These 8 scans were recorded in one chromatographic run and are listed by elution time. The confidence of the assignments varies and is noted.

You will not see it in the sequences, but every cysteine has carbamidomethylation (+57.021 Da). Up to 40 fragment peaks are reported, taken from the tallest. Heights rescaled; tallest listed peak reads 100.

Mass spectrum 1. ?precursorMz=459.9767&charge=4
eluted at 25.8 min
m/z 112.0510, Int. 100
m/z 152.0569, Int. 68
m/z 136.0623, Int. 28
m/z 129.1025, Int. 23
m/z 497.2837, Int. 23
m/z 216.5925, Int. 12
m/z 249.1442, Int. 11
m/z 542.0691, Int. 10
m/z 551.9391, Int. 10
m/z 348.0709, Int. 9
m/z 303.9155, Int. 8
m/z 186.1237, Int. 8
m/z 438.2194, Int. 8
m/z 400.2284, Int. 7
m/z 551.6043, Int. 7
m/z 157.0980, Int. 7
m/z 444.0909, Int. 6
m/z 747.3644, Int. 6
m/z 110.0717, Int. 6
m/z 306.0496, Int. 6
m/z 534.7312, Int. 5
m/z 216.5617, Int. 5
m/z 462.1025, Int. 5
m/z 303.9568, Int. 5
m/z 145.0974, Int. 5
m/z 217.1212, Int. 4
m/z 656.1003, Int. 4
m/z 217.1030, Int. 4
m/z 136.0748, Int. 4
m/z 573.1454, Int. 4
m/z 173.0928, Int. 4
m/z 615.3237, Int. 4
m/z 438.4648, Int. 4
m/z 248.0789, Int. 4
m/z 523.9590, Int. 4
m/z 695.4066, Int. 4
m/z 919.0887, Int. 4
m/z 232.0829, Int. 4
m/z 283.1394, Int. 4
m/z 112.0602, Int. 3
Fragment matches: y3 +PQR 400.23, y4 +P 497.28, y4^2 249.14, y15^3 551.60, y16^4 +P 438.22, a2 157.10, y15^3 M+1 551.94
Plausible peptides: {"SPGTRPEDEADGKPPQR": "about even"}

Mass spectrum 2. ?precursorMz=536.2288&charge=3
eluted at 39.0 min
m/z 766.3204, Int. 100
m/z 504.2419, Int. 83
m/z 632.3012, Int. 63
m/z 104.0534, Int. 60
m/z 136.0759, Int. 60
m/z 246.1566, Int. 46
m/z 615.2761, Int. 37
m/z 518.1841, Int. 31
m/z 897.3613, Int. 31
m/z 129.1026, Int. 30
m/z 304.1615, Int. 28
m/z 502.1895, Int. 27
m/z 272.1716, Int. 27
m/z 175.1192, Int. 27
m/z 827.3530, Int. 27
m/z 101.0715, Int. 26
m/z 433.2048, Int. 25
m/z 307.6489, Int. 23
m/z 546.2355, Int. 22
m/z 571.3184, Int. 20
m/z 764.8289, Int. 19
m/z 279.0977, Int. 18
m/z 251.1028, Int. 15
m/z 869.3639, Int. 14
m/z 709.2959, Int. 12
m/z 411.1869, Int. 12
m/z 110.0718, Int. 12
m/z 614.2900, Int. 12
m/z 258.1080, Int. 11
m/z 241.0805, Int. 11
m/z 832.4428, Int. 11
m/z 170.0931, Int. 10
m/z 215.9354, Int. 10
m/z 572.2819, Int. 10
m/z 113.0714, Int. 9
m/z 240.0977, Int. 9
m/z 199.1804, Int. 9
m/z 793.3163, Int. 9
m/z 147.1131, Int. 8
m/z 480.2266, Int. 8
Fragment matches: none
Plausible peptides: no peptide assigned

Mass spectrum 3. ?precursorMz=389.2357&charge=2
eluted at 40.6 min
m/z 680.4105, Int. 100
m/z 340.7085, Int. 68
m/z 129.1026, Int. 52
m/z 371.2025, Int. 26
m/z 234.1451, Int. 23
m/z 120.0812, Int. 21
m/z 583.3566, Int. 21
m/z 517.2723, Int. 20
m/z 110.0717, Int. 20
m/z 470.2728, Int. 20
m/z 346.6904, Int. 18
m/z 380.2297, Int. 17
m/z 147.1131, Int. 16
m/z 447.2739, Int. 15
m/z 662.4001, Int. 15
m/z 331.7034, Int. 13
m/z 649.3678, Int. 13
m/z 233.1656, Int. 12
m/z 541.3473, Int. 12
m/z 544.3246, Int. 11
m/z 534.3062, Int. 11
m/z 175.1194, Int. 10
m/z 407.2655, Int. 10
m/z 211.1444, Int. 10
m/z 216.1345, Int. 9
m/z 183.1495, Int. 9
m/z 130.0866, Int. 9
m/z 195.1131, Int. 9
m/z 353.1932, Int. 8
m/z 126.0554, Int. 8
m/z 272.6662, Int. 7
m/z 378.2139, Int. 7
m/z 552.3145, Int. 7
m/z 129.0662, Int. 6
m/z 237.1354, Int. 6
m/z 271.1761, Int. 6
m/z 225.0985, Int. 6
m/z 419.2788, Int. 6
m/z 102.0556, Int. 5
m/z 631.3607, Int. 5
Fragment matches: none
Plausible peptides: not identified

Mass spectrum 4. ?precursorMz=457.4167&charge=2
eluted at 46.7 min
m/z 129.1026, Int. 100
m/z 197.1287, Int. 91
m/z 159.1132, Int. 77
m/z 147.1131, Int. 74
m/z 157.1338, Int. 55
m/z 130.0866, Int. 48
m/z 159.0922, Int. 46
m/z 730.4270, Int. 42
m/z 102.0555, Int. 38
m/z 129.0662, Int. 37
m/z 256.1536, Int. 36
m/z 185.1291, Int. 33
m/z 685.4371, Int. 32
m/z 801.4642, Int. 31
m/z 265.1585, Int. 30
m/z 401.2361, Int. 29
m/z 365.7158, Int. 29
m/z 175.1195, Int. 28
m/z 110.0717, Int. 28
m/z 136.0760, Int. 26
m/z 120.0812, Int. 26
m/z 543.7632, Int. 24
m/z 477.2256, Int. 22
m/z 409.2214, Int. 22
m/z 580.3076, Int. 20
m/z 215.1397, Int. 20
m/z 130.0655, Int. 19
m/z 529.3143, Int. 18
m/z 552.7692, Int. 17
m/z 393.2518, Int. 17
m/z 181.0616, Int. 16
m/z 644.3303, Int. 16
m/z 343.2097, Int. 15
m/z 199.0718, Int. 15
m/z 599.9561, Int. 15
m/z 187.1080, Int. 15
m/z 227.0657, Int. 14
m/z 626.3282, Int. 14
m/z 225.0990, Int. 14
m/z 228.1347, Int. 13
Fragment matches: none
Plausible peptides: unknown

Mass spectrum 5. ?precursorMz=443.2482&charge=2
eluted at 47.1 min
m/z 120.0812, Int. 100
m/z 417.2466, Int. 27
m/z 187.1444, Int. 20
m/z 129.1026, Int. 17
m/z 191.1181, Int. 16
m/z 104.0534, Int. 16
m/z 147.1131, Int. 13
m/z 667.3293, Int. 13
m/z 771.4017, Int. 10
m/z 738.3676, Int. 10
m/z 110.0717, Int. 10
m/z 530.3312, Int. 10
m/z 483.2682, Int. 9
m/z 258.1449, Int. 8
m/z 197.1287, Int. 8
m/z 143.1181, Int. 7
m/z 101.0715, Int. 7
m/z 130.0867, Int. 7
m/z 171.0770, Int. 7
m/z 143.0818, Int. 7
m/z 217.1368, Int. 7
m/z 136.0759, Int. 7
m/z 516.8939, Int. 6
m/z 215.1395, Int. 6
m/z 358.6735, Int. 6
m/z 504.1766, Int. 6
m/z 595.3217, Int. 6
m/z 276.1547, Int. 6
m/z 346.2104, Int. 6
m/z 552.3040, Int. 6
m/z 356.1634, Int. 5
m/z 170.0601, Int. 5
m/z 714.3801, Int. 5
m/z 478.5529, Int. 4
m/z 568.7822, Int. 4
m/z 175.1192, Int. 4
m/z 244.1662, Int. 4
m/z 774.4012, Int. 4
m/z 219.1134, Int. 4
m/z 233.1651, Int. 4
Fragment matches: none
Plausible peptides: none found

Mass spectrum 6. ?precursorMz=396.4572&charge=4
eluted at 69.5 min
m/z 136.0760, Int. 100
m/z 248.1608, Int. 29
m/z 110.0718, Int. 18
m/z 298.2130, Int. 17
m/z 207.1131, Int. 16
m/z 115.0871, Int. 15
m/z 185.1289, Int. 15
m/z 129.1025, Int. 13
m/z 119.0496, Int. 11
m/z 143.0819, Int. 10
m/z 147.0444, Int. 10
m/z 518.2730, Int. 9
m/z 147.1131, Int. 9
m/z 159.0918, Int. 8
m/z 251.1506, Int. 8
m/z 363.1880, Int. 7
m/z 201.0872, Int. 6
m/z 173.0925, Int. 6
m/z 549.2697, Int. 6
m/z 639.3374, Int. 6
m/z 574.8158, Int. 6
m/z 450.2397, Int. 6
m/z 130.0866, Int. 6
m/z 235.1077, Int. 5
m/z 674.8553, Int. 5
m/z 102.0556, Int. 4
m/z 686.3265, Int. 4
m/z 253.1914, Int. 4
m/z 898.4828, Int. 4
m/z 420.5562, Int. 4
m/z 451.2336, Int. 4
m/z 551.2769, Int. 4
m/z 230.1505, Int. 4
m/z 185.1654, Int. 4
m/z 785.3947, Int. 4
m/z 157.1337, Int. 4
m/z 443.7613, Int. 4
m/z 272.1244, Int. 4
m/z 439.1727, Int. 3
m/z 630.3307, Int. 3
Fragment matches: y1 +K 147.11, b8^2 451.23, y1-H2O 129.10, y1-NH3 130.09, y4-H2O 450.24, b4-H2O^2 207.11, b10-H2O^2 549.27, int(DVG) 272.12, Imm-E 102.06, Imm-Y 136.08
Plausible peptides: {"KSQSIDEIDVGTYK": "about even"}

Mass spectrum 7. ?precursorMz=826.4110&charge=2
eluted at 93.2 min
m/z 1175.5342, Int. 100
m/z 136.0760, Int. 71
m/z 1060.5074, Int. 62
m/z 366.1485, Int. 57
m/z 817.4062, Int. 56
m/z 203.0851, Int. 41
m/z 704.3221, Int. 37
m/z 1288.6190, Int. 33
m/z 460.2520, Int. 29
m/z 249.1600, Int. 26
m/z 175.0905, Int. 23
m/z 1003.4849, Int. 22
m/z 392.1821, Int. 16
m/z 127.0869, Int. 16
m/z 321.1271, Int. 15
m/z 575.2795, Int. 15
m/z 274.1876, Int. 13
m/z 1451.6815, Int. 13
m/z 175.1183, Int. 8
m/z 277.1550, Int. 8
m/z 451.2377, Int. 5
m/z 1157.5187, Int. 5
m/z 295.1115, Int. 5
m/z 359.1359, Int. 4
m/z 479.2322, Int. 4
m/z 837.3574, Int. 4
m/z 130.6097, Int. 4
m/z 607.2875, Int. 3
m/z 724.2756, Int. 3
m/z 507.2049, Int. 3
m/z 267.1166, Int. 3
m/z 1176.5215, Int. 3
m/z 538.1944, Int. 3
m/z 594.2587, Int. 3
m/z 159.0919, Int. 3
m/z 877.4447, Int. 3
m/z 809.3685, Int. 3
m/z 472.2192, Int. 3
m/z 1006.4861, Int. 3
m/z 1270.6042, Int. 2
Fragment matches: y1 +R 175.12, b5 460.25, b6 +D 575.28, b8 +IE 817.41, y8-NH3 1060.51, y9-NH3 1175.53
Plausible peptides: {"ALFAGDIEEM(+15.99)VERR": "less likely"}
Probably co-isolated: AMYIDGWIEDGEVR [z=2] - b2 203.09, y2 274.19, b3 366.15, b4 479.23, b5 594.26, y6 704.32, b7 837.36, y8 1003.48, y11 1288.62, y12 1451.68

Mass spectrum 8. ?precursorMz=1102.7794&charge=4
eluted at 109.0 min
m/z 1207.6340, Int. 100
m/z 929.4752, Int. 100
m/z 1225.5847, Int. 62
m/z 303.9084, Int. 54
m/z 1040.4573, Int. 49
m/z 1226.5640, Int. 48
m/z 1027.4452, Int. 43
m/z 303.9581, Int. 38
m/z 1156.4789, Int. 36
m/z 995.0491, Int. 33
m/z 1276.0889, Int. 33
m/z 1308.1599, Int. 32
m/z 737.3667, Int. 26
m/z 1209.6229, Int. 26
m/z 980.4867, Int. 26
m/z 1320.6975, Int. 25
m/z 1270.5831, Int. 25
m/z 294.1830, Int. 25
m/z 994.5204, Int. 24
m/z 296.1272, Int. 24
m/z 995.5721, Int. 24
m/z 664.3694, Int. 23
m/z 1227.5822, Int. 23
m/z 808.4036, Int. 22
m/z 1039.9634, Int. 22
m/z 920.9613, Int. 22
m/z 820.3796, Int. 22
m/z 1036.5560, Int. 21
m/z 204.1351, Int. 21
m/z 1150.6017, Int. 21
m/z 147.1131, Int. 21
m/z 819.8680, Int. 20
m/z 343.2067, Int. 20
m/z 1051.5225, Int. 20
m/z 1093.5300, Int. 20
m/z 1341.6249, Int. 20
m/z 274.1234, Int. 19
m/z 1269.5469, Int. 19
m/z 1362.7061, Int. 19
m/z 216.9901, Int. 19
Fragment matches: none
Plausible peptides: no peptide assigned

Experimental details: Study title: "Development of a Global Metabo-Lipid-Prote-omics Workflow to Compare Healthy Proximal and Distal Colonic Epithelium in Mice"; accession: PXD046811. Origin (species): Mus musculus. Sample details: genotype: wild type; health: healthy. Digestion protease: trypsin. Mass spectrometer Q Exactive HF-X, fragmentation HCD.